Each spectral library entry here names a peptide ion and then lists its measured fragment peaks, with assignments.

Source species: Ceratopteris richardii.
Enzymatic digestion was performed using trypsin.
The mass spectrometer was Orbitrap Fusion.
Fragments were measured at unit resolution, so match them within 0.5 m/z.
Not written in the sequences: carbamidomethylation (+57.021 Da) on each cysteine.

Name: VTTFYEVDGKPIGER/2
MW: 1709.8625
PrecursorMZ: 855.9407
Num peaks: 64
571.32 43 y(5)
601.57 14
668.61 11
674.52 9
680.51 10
700.08 10
713.04 8
719.43 9
729.36 20
737.26 12
745.66 8
756.26 81 y(7) or y(13) 2+
757.32 13
764.01 9
791.85 9
793.28 9
799.02 8
799.82 12
801.53 8
805.55 13
806.47 25 y(14) 2+
810.55 8
820.55 9
826.29 14
828.39 8
829.58 9
833.54 11
836.45 28
837.49 62
838.43 100
840.47 21 b(7)
841.25 8
843.53 48
844.33 33
846.69 21
847.46 23
887.30 14
905.87 12
907.97 8
915.75 28
919.22 11
930.28 8
965.95 9
970.55 27 y(9)
971.38 8 y(9) 13C
996.30 8
997.09 13
1012.05 8
1017.25 20
1017.97 13
1025.71 48
1026.66 8
1027.69 11
1054.26 9
1073.62 12
1079.31 8
1081.98 18
1092.83 9
1099.52 30 y(10)
1102.74 9
1132.34 10
1262.59 10 y(11)
1263.53 10 y(11) 13C
1351.18 9
Confidence: secure, 99%

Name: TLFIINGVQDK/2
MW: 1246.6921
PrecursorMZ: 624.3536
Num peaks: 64
215.18 14
362.08 36 b(3)
390.09 18 y(3)
447.09 10 a(4)
455.95 10
464.02 13
475.09 30 b(4)
496.13 37
517.31 83 y(9) 2+
523.85 12
546.14 32 y(5)
547.26 13 y(5) 13C
567.16 12
570.15 12 b(5)-H2O
571.09 11
575.19 17
577.14 20
588.17 35 b(5)
589.37 20
598.35 13
602.76 16
603.64 17
604.61 12
605.75 21
606.50 26
607.11 26
608.73 11
610.58 12
611.75 24
612.65 59
614.51 16
615.48 67 prec-H2O 2+
616.20 13
648.26 17
660.15 66 y(6)
661.22 19 y(6) 13C
702.15 17 b(6)
730.26 46
761.41 12
773.21 84 y(7)
774.21 36 y(7) 13C
787.26 11
789.16 10
792.25 13
793.43 35
794.36 20
795.21 15
805.30 10
822.04 11
822.86 24
827.00 24
828.30 20
841.26 10 b(8)-NH3
850.34 10
858.28 16 b(8)
886.23 59 y(8)
887.23 33 y(8) 13C
888.27 14
905.27 10
906.25 22
991.32 18
1021.29 22
1033.29 100 y(9)
1034.28 74 y(9) 13C
Confidence: secure, 99%

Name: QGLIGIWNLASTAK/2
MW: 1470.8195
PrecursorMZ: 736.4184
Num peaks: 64
299.23 11 b(3)
317.26 8
406.19 6 y(4)
416.38 5
452.19 12 b(5)-NH3
453.35 6
462.26 8
471.17 7
477.28 6 y(5)
537.39 6
550.24 6
555.37 7
569.81 6
575.28 10
582.39 8 b(6)
630.41 12
643.47 12
644.45 6
652.38 16
660.12 8
668.40 5
674.28 5
686.25 8
704.46 9 y(7)
705.38 6
716.53 10
718.68 12
719.53 17
724.74 25
725.47 21
726.20 6
727.65 100 prec-H2O 2+
728.45 28
758.61 7
781.22 6
788.34 15
789.61 9
888.06 7
890.48 37 y(8)
891.45 26 y(8) 13C
892.49 9
899.46 6
901.54 12
905.55 13
906.57 7
938.00 6
946.72 20
974.81 6
978.55 5 b(9)-NH3
989.90 7
991.71 5
1003.66 6 y(9)
1012.49 8
1023.16 8
1030.63 7
1031.80 23
1032.46 11
1060.58 37 y(10)
1061.55 32 y(10) 13C
1062.51 8
1117.65 8
1173.71 11 y(11)
1174.71 13
1175.64 5
Confidence: secure, 99%

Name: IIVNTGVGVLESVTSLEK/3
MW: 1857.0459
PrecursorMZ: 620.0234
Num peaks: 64
227.19 13 b(2)
321.11 19
322.13 16
427.45 23 b(9) 2+
446.90 12 y(8) 2+
476.29 86 y(4)
477.30 20 y(4) 13C
483.99 53 b(10) 2+
503.44 33 y(9) 2+
539.49 14 b(11)-H2O 2+
541.37 12 b(5)
548.54 34 b(11) 2+
552.46 17
577.26 97 y(5)
578.35 38 y(5) 13C
581.37 16 y(11) 2+ or b(6)-NH3
582.94 19 b(12)-H2O 2+
591.71 27
592.32 18 b(12) 2+
603.17 19
608.20 40
609.16 17
611.05 27
611.82 20
632.52 38 b(13)-H2O 2+
633.34 12
637.28 13
641.62 12 b(13) 2+
676.39 43 y(6)
677.43 20 y(6) 13C
683.05 27 b(14)-H2O 2+
692.02 100 b(14) 2+
692.99 17
697.37 21 b(7)
717.60 11
726.54 29 b(15)-H2O 2+ or a(8)
727.41 13
750.26 11
754.36 16 b(8)
763.43 67 y(7)
764.47 33 y(7) 13C
783.08 33 b(16)-H2O 2+
807.62 37
808.49 15
814.93 13
816.68 87 y(16) 2+
817.41 19
822.98 12
828.11 16
835.55 15 b(9)-H2O
836.53 12
847.75 14
853.51 60 b(9)
854.46 38 b(9) 13C
855.47 14
856.68 44 b(17) 2+
857.58 14
892.50 54 y(8)
893.41 39 y(8) 13C
966.58 12 b(10)
1005.57 18 y(9)
1006.53 12 y(9) 13C
1012.42 21
1164.65 14 b(12)-H2O
Confidence: secure, 99%

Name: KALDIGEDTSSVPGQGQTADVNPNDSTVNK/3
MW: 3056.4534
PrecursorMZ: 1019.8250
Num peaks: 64
548.41 3
559.13 3
599.78 2
727.26 3 b(7)
755.09 3
767.79 3
771.35 3
780.75 2
833.81 2
842.62 4
844.18 3 y(16) 2+
874.23 14 y(8)
875.25 9 y(8) 13C
899.17 3
906.60 2
912.92 10
921.35 100 y(18) 2+
922.22 25
928.08 2
952.01 2
953.30 2
968.17 2
971.10 8
981.97 3
983.91 2
986.01 3
988.14 19 y(9)
989.18 10 y(9) 13C
1000.84 2
1001.46 3
1030.58 2
1058.50 3
1079.12 2
1084.69 4
1087.26 3 y(10)
1092.40 7 b(22) 2+
1093.28 5
1118.39 3
1144.31 2
1167.40 2
1180.45 3
1198.12 10 b(24) 2+
1199.29 4
1202.28 6 y(11)
1203.29 7
1204.09 2
1216.28 51 b(12)
1217.17 30 b(12) 13C
1218.27 10
1246.94 3
1273.20 5 y(12)
1274.16 4 y(12) 13C
1298.86 3 b(26) 2+
1314.49 2
1340.96 2
1349.36 2 b(27) 2+
1374.15 8 y(13)
1375.04 6 y(13) 13C
1399.23 4
1456.39 4
1498.59 2 b(15)
1499.67 2 b(15) 13C
1500.50 2
1503.30 2
Confidence: secure, 99%